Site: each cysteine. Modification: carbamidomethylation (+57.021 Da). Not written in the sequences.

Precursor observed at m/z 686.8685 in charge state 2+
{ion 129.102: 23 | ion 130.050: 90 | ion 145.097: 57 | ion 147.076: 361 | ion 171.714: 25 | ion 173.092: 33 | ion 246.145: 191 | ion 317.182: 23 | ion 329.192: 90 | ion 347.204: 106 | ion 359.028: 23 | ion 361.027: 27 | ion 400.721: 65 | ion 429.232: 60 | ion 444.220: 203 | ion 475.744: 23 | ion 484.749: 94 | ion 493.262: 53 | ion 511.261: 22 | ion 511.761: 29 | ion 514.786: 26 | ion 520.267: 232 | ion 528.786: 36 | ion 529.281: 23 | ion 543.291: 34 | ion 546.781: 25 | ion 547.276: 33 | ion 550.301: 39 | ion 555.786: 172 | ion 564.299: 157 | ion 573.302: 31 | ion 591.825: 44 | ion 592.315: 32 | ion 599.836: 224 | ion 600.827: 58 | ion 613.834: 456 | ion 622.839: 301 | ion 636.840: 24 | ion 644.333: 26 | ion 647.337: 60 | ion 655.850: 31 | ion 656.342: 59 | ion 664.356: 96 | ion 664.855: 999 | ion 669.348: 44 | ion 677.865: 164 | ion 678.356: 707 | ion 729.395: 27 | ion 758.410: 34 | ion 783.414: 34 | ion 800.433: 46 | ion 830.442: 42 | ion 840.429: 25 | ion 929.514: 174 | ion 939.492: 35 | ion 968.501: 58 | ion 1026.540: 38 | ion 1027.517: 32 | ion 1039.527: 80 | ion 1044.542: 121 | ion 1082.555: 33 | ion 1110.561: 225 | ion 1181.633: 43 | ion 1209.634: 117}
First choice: TARDVTRGQAAVQ
Reliability: 0.99
Molecular formula: C55H97N21O20
Monoisotopic mass: 1371.7219 Da
Mass error: +0.4 ppm
Explained intensity: 65%
Cleavages seen: 11 of 12
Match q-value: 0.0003
From protein: Carbonyl reductase [NADPH] 1 (CBR1, P16152)
Species: Homo sapiens
Observed mass: 1371.722 Da
Order not shown by the fragments: T1-A2
Identified fragments: 678.356 [parent-NH3²⁺] | 613.834 [b12²⁺] | 147.076 [y1] | 520.267 [b10-NH3²⁺] | 1110.561 [b11-NH3] | 444.220 [b4] | 246.145 [y2] | 929.514 [y9] | 555.786 [b11-NH3²⁺] | 677.865 [parent-H2O²⁺] | 564.299 [b11²⁺] | 1044.542 [y10] | 1209.634 [b12-NH3] | 484.749 [b9-NH3²⁺] | 329.192 [b3] | 130.050 [y1-NH3] | 1039.527 [b10-NH3] | 400.721 [b7²⁺] | 429.232 [b8²⁺] | 600.827 [y11²⁺] | 968.501 [b9-NH3] | 145.097 [a2] | 493.262 [b9²⁺] | 800.433 [b7] | 591.825 [y11-H2O²⁺] | 830.442 [y8] | 1026.540 [y10-H2O] | 528.786 [b10²⁺] | 543.291 [b5] | 783.414 [b7-NH3] | 173.092 [b2] | 1027.517 [y10-NH3] | 592.315 [y11-NH3²⁺] | 573.302 [y6] | 729.395 [y7] | 644.333 [b6] | 840.429 [b8-NH3] | 317.182 [y3]

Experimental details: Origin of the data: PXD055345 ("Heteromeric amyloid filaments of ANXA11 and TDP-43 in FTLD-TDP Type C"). In terms of species, the sample is from Homo sapiens. The sample: material: prefrontal cortex, sarkosyl-insoluble filament extract; clinical group: FTLD-TDP type C; extract: sarkosyl-insoluble, chymotrypsin digest; fraction: 1. The enzyme used for digestion was chymotrypsin. Fragmentation was carried out by HCD, with Q Exactive Plus as the instrument.